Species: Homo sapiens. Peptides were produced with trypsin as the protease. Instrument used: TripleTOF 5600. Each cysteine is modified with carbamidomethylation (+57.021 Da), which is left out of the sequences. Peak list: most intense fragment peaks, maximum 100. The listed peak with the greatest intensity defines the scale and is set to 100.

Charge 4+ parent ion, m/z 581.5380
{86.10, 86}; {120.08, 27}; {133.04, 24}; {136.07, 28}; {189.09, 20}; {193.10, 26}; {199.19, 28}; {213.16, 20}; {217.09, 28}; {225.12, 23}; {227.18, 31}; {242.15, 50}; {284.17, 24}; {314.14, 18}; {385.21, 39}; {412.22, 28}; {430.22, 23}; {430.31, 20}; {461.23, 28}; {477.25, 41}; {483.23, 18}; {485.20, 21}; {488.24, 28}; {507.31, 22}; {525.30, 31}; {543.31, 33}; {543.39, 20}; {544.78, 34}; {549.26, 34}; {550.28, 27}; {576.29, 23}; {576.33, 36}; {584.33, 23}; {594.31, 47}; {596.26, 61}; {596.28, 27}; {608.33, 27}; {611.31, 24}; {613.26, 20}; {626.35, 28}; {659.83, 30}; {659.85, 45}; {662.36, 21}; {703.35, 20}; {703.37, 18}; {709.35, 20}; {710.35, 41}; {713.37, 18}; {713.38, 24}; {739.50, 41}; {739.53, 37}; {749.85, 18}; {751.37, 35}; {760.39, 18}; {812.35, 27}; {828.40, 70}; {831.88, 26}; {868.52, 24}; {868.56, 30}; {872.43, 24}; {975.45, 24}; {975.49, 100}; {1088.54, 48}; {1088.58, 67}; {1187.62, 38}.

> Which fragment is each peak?
m/z 477.25: y4
m/z 713.38: y6
m/z 828.40: y7
m/z 975.49: y8
m/z 488.24: y8++
m/z 1088.54: y9
m/z 544.78: y9++
m/z 1187.62: y10
m/z 594.31: y10++
m/z 659.83: y11++
m/z 703.35: y12++
m/z 242.15: b2
m/z 543.31: b5
m/z 751.37: y13-H2O++
m/z 831.88: y14-NH3++
m/z 225.12: b2-NH3
m/z 412.22: b4-H2O
m/z 525.30: b5-H2O
m/z 626.35: b6-H2O
m/z 213.16: VL internal
m/z 86.10: immonium L/I
m/z 120.08: immonium F

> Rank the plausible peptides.
LQTSLTCNSMVLFDHVGCLK
ID confidence: 0.99

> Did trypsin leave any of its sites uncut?
Zero.

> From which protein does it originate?
DNA topoisomerase 2-alpha (TOP2A, P11388), residues 991 to 1010.

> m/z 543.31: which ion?
What appears at m/z 543.31 is b5, namely the first 5 residues (LQTSL), charge 1+.